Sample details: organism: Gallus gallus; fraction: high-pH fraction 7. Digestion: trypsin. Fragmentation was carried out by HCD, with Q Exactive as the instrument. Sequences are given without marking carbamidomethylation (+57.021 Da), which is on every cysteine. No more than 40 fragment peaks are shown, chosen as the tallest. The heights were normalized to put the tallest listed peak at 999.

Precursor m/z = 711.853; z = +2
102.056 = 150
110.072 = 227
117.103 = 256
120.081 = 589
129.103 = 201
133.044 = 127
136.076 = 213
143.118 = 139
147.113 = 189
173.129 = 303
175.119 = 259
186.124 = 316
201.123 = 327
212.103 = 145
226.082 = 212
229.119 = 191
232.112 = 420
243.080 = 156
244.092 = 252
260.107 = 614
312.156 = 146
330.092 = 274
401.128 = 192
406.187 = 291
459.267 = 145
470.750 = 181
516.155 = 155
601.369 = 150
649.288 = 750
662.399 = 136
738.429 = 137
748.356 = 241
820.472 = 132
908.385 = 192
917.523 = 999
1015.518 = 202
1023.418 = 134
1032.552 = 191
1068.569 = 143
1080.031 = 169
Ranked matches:
* ENFDPSAFLVQR | firm
Modifications: none | Formula: C64H95N17O20 | Theoretical neutral mass: 1421.6939 Da | Backbone bonds with an ion: 7 of 11 | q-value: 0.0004 | Neutral mass: 1421.691 Da | Residues whose order the peaks leave open: E1-N2, S6-A7, L9-Q11
Peak labels:
175.12,y1 +R
662.40,y5
820.47,y7 +SA
917.52,y8 +P
459.27,y8^2
1032.55,y9 +D
244.09,b2 +EN
908.39,b8
1015.52,y9-NH3
226.08,b2-H2O
102.06,a1
120.08,immonium F